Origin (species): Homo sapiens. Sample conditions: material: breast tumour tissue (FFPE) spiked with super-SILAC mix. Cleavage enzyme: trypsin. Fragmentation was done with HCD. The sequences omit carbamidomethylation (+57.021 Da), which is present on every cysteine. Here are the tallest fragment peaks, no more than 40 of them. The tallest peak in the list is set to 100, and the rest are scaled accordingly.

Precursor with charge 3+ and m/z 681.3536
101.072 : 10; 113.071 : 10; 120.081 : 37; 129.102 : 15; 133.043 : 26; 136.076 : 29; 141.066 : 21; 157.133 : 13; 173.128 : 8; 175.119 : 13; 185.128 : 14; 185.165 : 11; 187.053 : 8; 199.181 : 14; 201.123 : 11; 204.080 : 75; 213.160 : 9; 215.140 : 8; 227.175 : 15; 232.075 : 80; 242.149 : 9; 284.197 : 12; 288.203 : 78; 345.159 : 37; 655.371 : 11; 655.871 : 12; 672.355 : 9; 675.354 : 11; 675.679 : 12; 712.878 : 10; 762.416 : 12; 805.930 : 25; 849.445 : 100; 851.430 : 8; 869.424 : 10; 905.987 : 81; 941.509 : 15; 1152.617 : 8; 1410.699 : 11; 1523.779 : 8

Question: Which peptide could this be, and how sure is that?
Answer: CALSSVDIYRTPLYDLR, 0.99

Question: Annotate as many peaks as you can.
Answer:
* 133.043 = a1
* 136.076 = Imm-Y
* 157.133 = internal-AL-CO
* 173.128 = internal-LS-CO
* 175.119 = y1
* 185.128 = internal-AL
* 201.123 = internal-LS
* 204.080 = a2
* 232.075 = b2
* 288.203 = y2
* 345.159 = b3
* 655.371 = y10^2
* 655.871 = y10^2 M+1
* 675.679 = p-NH3^3
* 712.878 = y11^2
* 762.416 = y12^2
* 805.930 = y13^2
* 849.445 = y14^2
* 905.987 = y15^2
* 941.509 = y16^2

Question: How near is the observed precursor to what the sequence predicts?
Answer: The theoretical m/z is 681.3507, which gives an error of +4.3 ppm.

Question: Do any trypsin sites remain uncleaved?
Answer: 1: after R10.